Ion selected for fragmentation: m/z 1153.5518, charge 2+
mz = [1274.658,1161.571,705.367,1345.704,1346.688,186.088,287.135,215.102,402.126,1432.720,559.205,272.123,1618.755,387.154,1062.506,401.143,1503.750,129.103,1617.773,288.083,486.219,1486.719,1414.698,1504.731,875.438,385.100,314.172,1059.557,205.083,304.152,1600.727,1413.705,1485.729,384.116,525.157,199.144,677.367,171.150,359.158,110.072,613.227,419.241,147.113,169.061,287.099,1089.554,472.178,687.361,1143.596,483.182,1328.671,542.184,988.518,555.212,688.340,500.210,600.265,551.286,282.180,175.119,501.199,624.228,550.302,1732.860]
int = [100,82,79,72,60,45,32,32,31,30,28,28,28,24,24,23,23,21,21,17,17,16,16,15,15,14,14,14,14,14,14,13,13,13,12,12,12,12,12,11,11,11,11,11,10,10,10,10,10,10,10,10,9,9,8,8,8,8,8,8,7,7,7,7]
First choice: NATPALHPEMVLASANNGDVVDA, probability 90%
Modifications: none | Molecular formula: C97H156N28O35S | Monoisotopic mass: 2305.1009 Da | Precursor error: -5.1 ppm | Intensity explained: 60% | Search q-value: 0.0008 | Protein match: Thiamine thiazole synthase, chloroplastic (LOC100841709, I1GTU4) | Protein positions: 330-352 | Taxon: Brachypodium distachyon | Observed mass: 2305.089 Da | Residues whose order the peaks leave open: N1-A2, P4-H7, P8-M10, N16-V20, D22-A23
Peak assignments: y(2) +DA at 205.083, y(3) +V at 304.152, b(2) +NA at 186.088, b(3) +T at 287.135, b(7) at 705.367, b(10) +PEM at 1062.506, b(11) +V at 1161.571, b(12) +L at 1274.658, b(13) +A at 1345.704, b(14) +S at 1432.720, b(15) +A at 1503.750, b(2)-NH3 at 169.061, b(6)-H2O at 550.302, b(6)-NH3 at 551.286, b(7)-H2O at 687.361, b(7)-NH3 at 688.340, b(13)-NH3 at 1328.671, b(14)-H2O at 1414.698, b(15)-H2O at 1485.729, b(15)-NH3 at 1486.719, VV-CO internal at 171.150, VV internal at 199.144, DV internal at 215.102, GDV internal at 272.123, PAL internal at 282.180, NGD internal at 287.099, DVV internal at 314.172, NNGD internal at 401.143, PALH internal at 419.241, Imm-H at 110.072

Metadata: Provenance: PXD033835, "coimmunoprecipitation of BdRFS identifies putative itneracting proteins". In terms of species, the sample is from Brachypodium distachyon. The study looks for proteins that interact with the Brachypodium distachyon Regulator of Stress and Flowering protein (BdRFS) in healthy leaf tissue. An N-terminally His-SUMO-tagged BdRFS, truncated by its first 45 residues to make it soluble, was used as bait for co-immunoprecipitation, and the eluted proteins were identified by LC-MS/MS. Sample details: material: leaf; health: healthy; extract: co-immunoprecipitation eluate, in-gel trypsin digest. The protease here was trypsin. The data come from Q Exactive HF. Note that fragments of known charge are reported as if singly charged.